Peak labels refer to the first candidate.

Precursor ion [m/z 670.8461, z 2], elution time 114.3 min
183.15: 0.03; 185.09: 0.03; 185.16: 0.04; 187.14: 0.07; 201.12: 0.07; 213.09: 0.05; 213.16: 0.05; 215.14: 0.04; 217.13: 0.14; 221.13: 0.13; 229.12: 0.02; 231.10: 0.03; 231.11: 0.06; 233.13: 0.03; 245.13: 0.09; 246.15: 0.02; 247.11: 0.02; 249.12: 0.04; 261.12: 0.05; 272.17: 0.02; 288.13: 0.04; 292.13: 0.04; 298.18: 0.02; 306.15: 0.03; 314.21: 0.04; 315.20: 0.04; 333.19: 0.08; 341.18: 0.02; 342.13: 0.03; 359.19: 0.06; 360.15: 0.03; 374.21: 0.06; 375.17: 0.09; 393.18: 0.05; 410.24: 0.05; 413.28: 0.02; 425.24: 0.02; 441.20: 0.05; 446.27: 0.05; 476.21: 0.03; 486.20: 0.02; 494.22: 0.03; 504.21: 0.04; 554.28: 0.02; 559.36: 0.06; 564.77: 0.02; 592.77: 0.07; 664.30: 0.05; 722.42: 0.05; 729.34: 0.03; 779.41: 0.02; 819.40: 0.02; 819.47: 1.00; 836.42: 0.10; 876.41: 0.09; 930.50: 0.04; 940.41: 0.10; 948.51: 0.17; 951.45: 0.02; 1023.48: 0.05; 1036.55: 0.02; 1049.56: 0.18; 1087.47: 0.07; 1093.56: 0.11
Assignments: 246.15 (y2 +AR); 333.19 (y3 +S); 446.27 (y4 +I); 559.36 (y5 +L); 722.42 (y6 +Y); 819.47 (y7 +P); 410.24 (y7^2+); 948.51 (y8 +E); 1049.56 (y9 +T); 292.13 (b3 +SGF); 393.18 (b4 +T); 930.50 (y8-18); 375.17 (b4-18); 504.21 (b5-18); 201.12 (int(IS)); 213.09 (int(TE-18)); 221.13 (int(FT-28)); 231.10 (int(TE)); 231.11 (int(FT-18)); 233.13 (int(PY-28)); 249.12 (int(FT)); 261.12 (int(PY)); 288.13 (int(GFT-18)); 306.15 (int(GFT)); 314.21 (int(LIS)); 374.21 (int(PYL))
Proposed peptide: SGFTEPYLISAR [confident]
Mods: none
Molecular formula: C61H93N15O19
Theoretical neutral mass: 1339.6772 Da
Precursor error: +0.3 ppm
Share of listed intensity explained: 60%
Cleavages seen: 8 of 11
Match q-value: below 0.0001
Source protein: GTPase Der (der, Q8KBK3)
Protein's organism: Chlorobaculum tepidum
Measured neutral mass: 1339.678 Da

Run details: The sample analysed here came from Chlorobaculum tepidum TLS. The sample: material: whole cell lysate; time: 40 hours post incubation. The digesting enzyme was trypsin. Fragmentation type: HCD.